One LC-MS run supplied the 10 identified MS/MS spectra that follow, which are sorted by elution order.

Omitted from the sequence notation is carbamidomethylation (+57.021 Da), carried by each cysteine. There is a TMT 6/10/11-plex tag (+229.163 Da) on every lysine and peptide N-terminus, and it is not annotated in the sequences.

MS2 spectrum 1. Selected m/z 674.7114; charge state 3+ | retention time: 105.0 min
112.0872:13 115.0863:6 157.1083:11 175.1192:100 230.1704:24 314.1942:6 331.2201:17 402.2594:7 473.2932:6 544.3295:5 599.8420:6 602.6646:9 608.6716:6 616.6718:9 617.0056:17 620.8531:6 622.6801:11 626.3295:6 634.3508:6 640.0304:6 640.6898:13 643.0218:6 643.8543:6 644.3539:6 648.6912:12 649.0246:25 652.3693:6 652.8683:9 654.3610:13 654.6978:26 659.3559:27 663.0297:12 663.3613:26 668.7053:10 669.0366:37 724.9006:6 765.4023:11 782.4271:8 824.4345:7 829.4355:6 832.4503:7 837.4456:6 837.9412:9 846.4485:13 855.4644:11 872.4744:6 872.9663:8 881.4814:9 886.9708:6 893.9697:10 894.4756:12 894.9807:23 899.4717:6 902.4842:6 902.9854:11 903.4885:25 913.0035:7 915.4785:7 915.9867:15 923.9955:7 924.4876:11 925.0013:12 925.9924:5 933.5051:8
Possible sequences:
  TAAADRTPARPQPERR	99%
Precursor error: +2.1 ppm
Fragment ions: imm. R-17 112.0872; y1-18 157.1083; y1 175.1192; cleaved tag 230.1704; y2-17 314.1942; b1 331.2201; b2 402.2594; b3 473.2932; b4 544.3295; b10(2+) 620.8531; b5 659.3559; parent-18(3+) 668.7053; parent-17(3+) 669.0366; b12-17(2+) 724.9006; y6-17 765.4023; y6 782.4271; b14-18(2+) 837.4456; b14-17(2+) 837.9412; b14(2+) 846.4485; b7-17 899.4717; b15-17(2+) 915.9867

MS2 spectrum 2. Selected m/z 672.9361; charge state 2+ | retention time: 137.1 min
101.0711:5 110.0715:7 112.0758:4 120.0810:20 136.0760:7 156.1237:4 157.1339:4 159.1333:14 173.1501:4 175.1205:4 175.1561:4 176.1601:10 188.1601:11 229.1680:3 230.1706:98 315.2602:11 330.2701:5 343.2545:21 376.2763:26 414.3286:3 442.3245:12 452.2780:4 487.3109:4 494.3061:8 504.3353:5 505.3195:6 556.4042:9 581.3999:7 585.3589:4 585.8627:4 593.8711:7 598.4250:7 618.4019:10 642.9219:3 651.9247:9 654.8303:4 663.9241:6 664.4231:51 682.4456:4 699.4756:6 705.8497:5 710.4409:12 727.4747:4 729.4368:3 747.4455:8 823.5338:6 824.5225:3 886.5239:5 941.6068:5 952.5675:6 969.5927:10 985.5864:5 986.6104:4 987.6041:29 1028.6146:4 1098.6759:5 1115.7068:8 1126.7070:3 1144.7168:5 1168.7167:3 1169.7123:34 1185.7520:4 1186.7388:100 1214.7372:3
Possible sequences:
  LVRELEK	99%
Precursor error: +2.5 ppm
Fragment ions: cleaved tag 230.1706; a1 315.2602; b1 343.2545; y1 376.2763; a2 414.3286; b2 442.3245; y5(2+) 452.2780; y2-18 487.3109; y2 505.3195; b3-17 581.3999; b3 598.4250; y3 618.4019; parent-18(2+) 663.9241; parent-17(2+) 664.4231; a4 699.4756; b4-17 710.4409; b4 727.4747; y4-18 729.4368; y4 747.4455; y5-17 886.5239; b6-17 952.5675; b6 969.5927; y6-17 985.5864

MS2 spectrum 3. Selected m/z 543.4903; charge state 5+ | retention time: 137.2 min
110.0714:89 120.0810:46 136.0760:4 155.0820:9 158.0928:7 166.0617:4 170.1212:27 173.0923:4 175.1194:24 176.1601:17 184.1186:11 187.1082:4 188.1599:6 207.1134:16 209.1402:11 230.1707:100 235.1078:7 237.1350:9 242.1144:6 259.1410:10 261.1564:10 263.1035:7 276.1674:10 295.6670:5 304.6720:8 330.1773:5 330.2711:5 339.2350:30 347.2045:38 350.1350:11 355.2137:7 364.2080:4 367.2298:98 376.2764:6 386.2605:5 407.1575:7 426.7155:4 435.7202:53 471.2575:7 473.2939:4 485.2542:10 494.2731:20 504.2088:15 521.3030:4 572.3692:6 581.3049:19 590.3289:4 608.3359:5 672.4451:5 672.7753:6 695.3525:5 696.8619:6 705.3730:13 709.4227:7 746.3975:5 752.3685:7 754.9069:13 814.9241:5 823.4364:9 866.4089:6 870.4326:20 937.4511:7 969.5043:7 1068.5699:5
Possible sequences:
  HPGSFDVVHVKDANGNSFATR	99%
Precursor error: +0.5 ppm
Fragment ions: imm. H 110.0714; imm. F 120.0810; internal PG 155.0820; y1-17 158.0928; internal AT 173.0923; y1 175.1194; b1(2+) 184.1186; internal SF-28 207.1134; internal VH-28 209.1402; cleaved tag 230.1707; internal SF 235.1078; internal VH 237.1350; internal PGS 242.1144; y2-17 259.1410; b3(2+) 261.1564; internal FD 263.1035; y2 276.1674; b4-18(2+) 295.6670; b4(2+) 304.6720; y3-17 330.1773; a1 339.2350; y3 347.2045; internal SFD 350.1350; b1 367.2298; internal GSFD 407.1575; b6-18(2+) 426.7155; b6(2+) 435.7202; internal KD 473.2939; b7(2+) 485.2542; y4 494.2731; internal PGSFD 504.2088; b3 521.3030; y5 581.3049; b4-18 590.3289; b4 608.3359; y6 695.3525; y11-17(2+) 696.8619; y11(2+) 705.3730; internal HVKD 709.4227; y12-17(2+) 746.3975; y7 752.3685; y12(2+) 754.9069; y13-17(2+) 814.9241; y13(2+) 823.4364; y8 866.4089; b6 870.4326; y9 937.4511; b7 969.5043; b8 1068.5699

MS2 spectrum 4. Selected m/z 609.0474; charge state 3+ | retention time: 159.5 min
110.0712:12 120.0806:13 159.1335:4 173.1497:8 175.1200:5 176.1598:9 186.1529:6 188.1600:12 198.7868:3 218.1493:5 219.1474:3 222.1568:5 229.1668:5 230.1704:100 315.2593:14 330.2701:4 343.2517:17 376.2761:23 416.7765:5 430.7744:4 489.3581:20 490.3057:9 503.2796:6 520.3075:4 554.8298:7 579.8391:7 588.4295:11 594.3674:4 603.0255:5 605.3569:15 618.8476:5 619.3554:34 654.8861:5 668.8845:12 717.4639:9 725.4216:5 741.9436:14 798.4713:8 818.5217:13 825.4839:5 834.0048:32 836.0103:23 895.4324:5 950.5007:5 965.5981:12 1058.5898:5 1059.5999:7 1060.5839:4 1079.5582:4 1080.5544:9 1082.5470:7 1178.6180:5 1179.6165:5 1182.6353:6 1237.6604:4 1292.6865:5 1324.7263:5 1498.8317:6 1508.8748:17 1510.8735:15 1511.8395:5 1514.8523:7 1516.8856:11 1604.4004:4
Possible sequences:
  ICKFTEVLK	99%
Precursor error: +2.9 ppm
Fragment ions: imm. F 120.0806; cleaved tag 230.1704; a1 315.2593; b1 343.2517; y1 376.2761; b3(2+) 430.7744; y2 489.3581; b2 503.2796; b5(2+) 554.8298; y3 588.4295; b6(2+) 619.3554; b7(2+) 668.8845; y4 717.4639; b8(2+) 725.4216; y8(2+) 741.9436; y5 818.5217; y6 965.5981

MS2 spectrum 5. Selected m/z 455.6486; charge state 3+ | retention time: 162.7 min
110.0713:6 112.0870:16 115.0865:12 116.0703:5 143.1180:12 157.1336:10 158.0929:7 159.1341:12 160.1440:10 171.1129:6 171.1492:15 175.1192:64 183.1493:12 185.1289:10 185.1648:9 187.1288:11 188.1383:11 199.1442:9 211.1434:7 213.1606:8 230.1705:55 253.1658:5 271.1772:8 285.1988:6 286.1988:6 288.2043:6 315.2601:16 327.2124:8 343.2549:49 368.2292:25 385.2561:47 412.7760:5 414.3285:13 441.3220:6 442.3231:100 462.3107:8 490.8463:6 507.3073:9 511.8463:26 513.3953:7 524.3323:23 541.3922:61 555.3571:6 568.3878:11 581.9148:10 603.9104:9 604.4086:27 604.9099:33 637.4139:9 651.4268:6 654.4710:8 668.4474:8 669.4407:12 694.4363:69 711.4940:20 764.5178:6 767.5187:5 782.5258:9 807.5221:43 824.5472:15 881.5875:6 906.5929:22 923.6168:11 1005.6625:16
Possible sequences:
  LVVLGIRPIR	99%
Precursor error: +0.7 ppm
Fragment ions: imm. R-17 112.0870; internal LG-28 143.1180; y1-17 158.0929; internal LG 171.1129; internal VV-28 171.1492; y1 175.1192; internal PI-28 183.1493; internal VL-28 185.1648; internal VV 199.1442; internal PI 211.1434; internal VL 213.1606; cleaved tag 230.1705; y2 288.2043; a1 315.2601; internal GIR 327.2124; b1 343.2549; y3-17 368.2292; y3 385.2561; y7(2+) 412.7760; a2 414.3285; b2 442.3231; y8(2+) 462.3107; b7(2+) 490.8463; y9(2+) 511.8463; a3 513.3953; y4-17 524.3323; b3 541.3922; y5-17 637.4139; b4 654.4710; y6-17 694.4363; b5 711.4940; y7-17 807.5221; y7 824.5472; y8-17 906.5929; y8 923.6168; y9-17 1005.6625

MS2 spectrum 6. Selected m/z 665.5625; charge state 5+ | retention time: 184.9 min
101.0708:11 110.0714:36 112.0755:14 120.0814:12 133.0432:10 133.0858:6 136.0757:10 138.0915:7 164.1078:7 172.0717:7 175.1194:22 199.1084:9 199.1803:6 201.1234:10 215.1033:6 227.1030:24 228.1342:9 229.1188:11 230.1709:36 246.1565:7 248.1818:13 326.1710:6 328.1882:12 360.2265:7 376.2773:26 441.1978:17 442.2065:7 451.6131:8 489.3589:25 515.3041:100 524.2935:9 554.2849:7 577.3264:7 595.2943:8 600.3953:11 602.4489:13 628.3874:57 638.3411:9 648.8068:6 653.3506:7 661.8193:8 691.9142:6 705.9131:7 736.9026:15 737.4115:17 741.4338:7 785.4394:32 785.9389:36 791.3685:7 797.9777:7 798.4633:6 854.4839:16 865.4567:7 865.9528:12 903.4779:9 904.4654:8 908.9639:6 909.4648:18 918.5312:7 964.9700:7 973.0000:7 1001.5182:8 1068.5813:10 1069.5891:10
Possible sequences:
  GLDIPEVDLVVQSCPPKDVESYIHR	90%
Precursor error: +3.7 ppm
Fragment ions: imm. Q 101.0708; imm. H 110.0714; imm. C(cam) 133.0432; imm. Y 136.0757; y1 175.1194; cleaved tag 230.1709; internal DIP 326.1710; internal VDL 328.1882; internal PEVD 441.1978; b3 515.3041; internal PEVDL 554.2849; a4 600.3953; b4 628.3874; internal PEVDLV 653.3506; y10(2+) 736.9026; y11(2+) 785.4394; y11(2+) 13C 785.9389; internal PKDVE 798.4633; b6 854.4839; y12(2+) 865.4567; y12(2+) 13C 865.9528; y7 903.4779; y13(2+) 908.9639; y14(2+) 973.0000; b8 1068.5813; b8 13C 1069.5891

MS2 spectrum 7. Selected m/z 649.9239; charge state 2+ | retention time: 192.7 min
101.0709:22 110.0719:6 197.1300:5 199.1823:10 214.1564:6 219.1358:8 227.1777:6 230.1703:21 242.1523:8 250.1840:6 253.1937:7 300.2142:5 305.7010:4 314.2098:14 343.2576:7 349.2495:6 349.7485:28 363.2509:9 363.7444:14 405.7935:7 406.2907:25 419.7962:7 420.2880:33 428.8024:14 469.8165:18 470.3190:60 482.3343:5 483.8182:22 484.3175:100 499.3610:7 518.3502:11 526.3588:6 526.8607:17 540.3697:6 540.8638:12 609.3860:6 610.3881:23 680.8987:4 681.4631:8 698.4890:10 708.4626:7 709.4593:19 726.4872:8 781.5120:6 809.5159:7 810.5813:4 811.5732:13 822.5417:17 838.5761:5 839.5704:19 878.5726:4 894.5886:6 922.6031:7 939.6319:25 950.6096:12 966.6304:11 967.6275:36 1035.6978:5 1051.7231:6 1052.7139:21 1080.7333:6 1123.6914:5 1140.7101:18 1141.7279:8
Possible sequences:
  LRQVLQLLS	98%
Precursor error: +3.7 ppm
Fragment ions: imm. Q 101.0709; y2 219.1358; cleaved tag 230.1703; y3-18 314.2098; b1 343.2576; b4(2+) 363.7444; b5(2+) 420.2880; b2-17 482.3343; b6(2+) 484.3175; b2 499.3610; b7(2+) 540.8638; b3-17 610.3881; a4 698.4890; b4-18 708.4626; b4-17 709.4593; b4 726.4872; a5 811.5732; b5-17 822.5417; b5 839.5704; a6 939.6319; b6-17 950.6096; b6 967.6275; a7 1052.7139; b7 1080.7333

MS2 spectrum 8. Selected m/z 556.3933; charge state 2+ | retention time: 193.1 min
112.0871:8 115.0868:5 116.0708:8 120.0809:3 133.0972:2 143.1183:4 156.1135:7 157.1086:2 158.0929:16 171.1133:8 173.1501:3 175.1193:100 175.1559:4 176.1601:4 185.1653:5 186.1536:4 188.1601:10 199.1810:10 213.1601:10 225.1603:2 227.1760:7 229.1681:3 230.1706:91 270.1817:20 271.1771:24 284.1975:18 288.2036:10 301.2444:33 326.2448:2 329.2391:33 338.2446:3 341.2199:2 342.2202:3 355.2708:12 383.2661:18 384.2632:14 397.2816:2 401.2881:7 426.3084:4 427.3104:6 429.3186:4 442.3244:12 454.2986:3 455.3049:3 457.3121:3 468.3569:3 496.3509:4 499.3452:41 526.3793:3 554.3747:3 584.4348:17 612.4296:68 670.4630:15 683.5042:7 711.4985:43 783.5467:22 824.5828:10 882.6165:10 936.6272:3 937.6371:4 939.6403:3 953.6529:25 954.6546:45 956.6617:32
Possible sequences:
  VLGLVLLR	99%
Precursor error: +2.6 ppm
Fragment ions: imm. R-17 112.0871; internal LG-28 143.1183; y1-18 157.1086; y1-17 158.0929; internal LG 171.1133; y1 175.1193; internal LV-28 185.1653; internal LL-28 199.1810; internal LV 213.1601; internal LL 227.1760; cleaved tag 230.1706; internal GLV 270.1817; y2-17 271.1771; internal LGL 284.1975; y2 288.2036; a1 301.2444; internal LVL 326.2448; b1 329.2391; internal LGLV 383.2661; y3-17 384.2632; y3 401.2881; b2 442.3244; b3 499.3452; a4 584.4348; b4 612.4296; y6 670.4630; a5 683.5042; b5 711.4985; y7 783.5467; b6 824.5828

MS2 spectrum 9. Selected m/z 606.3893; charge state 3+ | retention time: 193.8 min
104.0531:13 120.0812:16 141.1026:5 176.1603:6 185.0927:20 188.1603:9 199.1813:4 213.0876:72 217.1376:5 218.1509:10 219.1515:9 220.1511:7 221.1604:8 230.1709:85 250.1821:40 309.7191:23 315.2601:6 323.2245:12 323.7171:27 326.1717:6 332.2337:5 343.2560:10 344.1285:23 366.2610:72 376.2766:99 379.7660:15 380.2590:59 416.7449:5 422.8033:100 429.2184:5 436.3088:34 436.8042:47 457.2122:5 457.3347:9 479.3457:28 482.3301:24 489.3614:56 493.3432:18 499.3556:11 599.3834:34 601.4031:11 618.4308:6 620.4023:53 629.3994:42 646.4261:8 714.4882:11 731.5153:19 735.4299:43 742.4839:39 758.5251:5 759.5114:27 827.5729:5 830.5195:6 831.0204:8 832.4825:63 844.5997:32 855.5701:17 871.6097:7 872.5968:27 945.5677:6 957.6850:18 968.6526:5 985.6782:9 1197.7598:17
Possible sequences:
  IRFLILPDMLK	99%
Precursor error: +2.6 ppm
Fragment ions: imm. M 104.0531; imm. F 120.0812; internal PD-28 185.0927; internal PD 213.0876; cleaved tag 230.1709; b2(2+) 250.1821; a1 315.2601; b3(2+) 323.7171; internal LPD 326.1717; b1 343.2560; internal PDM 344.1285; y1 376.2766; b4(2+) 380.2590; y5(2+) 416.7449; b5(2+) 436.8042; internal LPDM 457.2122; b2-17 482.3301; y2 489.3614; b6(2+) 493.3432; b2 499.3556; b8(2+) 599.3834; a3 618.4308; y3 620.4023; b3-17 629.3994; b3 646.4261; a4 731.5153; y4 735.4299; b4-17 742.4839; b4 759.5114; y5 832.4825; a5 844.5997; b5-17 855.5701; b5 872.5968; y6 945.5677; a6 957.6850; b6-17 968.6526; b6 985.6782; b8 1197.7598

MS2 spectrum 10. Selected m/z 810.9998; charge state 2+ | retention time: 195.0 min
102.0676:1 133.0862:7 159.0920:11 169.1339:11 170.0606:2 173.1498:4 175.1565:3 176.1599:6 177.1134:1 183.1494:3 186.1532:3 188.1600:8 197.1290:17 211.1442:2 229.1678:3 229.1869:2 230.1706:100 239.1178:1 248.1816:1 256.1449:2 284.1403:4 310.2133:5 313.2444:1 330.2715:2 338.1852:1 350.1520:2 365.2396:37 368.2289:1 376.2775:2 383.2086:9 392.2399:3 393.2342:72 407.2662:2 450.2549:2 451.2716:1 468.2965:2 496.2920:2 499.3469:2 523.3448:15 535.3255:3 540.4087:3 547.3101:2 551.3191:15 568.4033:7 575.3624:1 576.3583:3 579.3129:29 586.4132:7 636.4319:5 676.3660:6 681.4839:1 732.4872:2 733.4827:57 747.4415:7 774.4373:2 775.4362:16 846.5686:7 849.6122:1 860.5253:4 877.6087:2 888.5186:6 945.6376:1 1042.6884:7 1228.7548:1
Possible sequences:
  YWPVIPLKF	99%
Precursor error: +0.3 ppm
Fragment ions: imm. W 159.0920; internal PV-28 169.1339; internal IP-28 183.1494; internal PV 197.1290; internal IP 211.1442; cleaved tag 230.1706; internal WP-28 256.1449; internal WP 284.1403; internal PVI 310.2133; a1 365.2396; internal WPV 383.2086; b1 393.2342; internal PVIP 407.2662; internal WPVI 496.2920; y2 523.3448; a2 551.3191; internal PLK 568.4033; b2 579.3129; y3 636.4319; b3 676.3660; internal IPLK 681.4839; y4 733.4827; a4 747.4415; b4 775.4362; y5 846.5686; a5 860.5253; internal PVIPLK 877.6087; b5 888.5186; y6 945.6376; y7 1042.6884

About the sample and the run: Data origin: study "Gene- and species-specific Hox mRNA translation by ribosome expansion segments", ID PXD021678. Derived from Mus musculus. Recorded for this sample: strain: C3H/10T1/2; material: cell lysate; extract: 4xS1m aptamer RNA pulldown, RNase A eluate. Digestion was done with trypsin. The mass spectrometer used was LTQ Orbitrap Elite, with HCD as the fragmentation method.